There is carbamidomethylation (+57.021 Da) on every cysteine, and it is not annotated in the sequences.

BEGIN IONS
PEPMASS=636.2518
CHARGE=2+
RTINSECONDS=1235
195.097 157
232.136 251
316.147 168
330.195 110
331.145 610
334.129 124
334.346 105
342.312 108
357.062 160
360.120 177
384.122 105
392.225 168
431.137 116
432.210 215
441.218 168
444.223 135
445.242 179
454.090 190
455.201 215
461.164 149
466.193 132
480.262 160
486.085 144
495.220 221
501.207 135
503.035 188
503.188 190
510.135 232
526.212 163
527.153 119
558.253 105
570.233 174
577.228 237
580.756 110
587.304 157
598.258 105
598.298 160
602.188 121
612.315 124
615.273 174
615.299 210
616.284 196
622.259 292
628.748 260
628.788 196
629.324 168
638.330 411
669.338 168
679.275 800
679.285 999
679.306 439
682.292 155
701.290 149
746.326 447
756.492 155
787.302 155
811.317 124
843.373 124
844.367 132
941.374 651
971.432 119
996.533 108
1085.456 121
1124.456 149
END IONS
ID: MAQMMGGGDM(+15.99)AR
Confidence in the match: very likely
Mods: oxidation on M10
Intensity explained: 24%
Bonds covered: 3 of 11
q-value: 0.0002
Organism: Caulobacter vibrioides
Measured neutral mass: 1270.489 Da
Annotated peaks: y7 (679.285); y9 (941.374); b3 (331.145); y8-CH4SO (746.326); y6 (622.259); y10-H2O++ (526.212); y4-CH4SO (444.223)

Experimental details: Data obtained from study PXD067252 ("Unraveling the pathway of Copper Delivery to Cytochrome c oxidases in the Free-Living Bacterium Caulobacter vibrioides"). Species sampled: Caulobacter vibrioides NA1000. The sample: strain: NA1000; material: whole cells. Digest: trypsin. Instrument of acquisition: timsTOF Pro.